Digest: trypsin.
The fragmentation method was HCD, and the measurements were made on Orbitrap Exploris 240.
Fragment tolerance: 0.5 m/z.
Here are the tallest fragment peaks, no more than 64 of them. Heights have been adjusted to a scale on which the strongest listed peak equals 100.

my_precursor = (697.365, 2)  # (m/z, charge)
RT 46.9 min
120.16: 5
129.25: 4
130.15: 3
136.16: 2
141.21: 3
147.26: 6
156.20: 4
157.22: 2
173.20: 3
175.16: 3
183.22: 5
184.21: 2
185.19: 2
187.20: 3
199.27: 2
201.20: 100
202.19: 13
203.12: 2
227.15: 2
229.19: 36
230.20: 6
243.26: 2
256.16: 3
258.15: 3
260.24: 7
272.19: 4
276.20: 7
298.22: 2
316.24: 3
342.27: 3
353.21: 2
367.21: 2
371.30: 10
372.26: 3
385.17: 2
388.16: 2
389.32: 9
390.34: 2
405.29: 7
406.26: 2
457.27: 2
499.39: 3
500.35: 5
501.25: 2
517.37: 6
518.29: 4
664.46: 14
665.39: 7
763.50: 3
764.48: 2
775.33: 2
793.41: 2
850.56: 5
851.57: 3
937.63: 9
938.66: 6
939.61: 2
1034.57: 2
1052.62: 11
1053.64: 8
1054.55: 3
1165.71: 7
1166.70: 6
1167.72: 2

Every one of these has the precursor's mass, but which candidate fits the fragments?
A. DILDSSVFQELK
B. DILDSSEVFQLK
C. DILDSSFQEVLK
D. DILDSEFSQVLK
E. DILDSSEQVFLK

Candidate A: DILDSSVFQELK. Ion types: b and y; matched: 13 for A, 11 for B, 10 for C, 9 for D and 10 for E.

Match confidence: very high
Interpreted peaks: 147.26 is y1, 260.24 is y2, 389.32 is y3, 517.37 is y4, 664.46 is y5, 763.50 is y6, 850.56 is y7, 937.63 is y8, 1052.62 is y9, 1165.71 is y10, 229.19 is b2, 342.27 is b3, 457.27 is b4, 129.25 is y1-H2O, 243.26 is y2-NH3, 371.30 is y3-H2O, 499.39 is y4-H2O, 500.35 is y4-NH3, 1034.57 is y9-H2O, 201.20 is a2, 120.16 is imm(F), 390.34 is y3 13C, 501.25 is y4-NH3 13C, 665.39 is y5 13C, 851.57 is y7 13C, 938.66 is y8 13C, 1053.64 is y9 13C, 1166.70 is y10 13C